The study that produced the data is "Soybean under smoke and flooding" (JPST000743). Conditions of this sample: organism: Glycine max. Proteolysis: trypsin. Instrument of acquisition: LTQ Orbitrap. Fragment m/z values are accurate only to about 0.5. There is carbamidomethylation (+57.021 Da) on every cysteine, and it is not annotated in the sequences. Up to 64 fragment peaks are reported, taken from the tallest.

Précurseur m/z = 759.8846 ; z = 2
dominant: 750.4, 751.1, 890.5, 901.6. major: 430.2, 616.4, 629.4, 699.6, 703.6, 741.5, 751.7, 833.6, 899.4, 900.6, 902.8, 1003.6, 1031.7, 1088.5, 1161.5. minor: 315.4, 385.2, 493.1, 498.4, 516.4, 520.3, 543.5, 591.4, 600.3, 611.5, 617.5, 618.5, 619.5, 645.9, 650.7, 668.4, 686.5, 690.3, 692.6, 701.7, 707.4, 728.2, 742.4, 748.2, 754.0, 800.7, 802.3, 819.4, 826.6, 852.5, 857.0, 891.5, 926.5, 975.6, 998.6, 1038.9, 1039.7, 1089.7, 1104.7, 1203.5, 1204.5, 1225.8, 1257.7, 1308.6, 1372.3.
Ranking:
  LPFGTIGPDQVCSK: 85%
Precursor error: -0.1 ppm
Matched intensity: 34%
Ions assigned: y8 890.5; parent-H2O 2+ 750.4; y7 833.6; y13 2+ 703.6; y9 1003.6; b6 629.4; y11 1161.5; y8 13C 891.5; b6-H2O 611.5; b7-H2O 668.4; b5-H2O 498.4; b7 686.5; y10 1104.7; y12 1308.6; b5 516.4; a12 1257.7